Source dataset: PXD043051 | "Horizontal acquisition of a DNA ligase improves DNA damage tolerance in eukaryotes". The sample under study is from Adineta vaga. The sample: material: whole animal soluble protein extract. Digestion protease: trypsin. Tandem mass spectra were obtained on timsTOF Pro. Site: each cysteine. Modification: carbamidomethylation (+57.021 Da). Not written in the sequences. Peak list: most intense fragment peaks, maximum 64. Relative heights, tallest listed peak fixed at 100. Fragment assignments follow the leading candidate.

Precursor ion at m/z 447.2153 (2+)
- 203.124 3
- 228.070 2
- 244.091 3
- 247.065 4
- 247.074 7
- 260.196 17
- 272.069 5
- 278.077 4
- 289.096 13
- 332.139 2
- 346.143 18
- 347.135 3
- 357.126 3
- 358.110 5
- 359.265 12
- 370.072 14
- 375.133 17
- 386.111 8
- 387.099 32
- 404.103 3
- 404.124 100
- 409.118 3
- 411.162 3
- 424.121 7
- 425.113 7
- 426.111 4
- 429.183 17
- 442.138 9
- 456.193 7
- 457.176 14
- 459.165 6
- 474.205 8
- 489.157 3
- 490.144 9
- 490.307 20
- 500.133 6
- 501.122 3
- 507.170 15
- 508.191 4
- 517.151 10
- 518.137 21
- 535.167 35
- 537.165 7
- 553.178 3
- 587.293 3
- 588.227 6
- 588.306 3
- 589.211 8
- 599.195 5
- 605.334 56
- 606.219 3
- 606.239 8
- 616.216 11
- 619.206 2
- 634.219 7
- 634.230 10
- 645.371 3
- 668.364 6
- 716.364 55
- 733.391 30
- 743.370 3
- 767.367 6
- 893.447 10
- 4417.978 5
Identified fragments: 244.091 internal-QD | 247.074 internal-DM | 260.196 y2 | 272.069 b2-NH3 | 289.096 b2 | 346.143 internal-DMV | 359.265 y3 | 375.133 internal-QDM | 386.111 b3-H2O | 387.099 b3-NH3 | 404.124 b3 | 474.205 internal-QDMV | 490.307 y4 | 507.170 a4 | 517.151 b4-H2O | 518.137 b4-NH3 | 535.167 b4 | 588.306 y5-NH3 | 605.334 y5 | 606.239 a5 | 616.216 b5-H2O | 634.230 b5 | 716.364 y6-NH3 | 733.391 y6
Possible sequences: {"CQDMVIK": 0.99}
Formula: C36H64N10O12S2
Matched intensity: 70%
Bond coverage: 5 of 6
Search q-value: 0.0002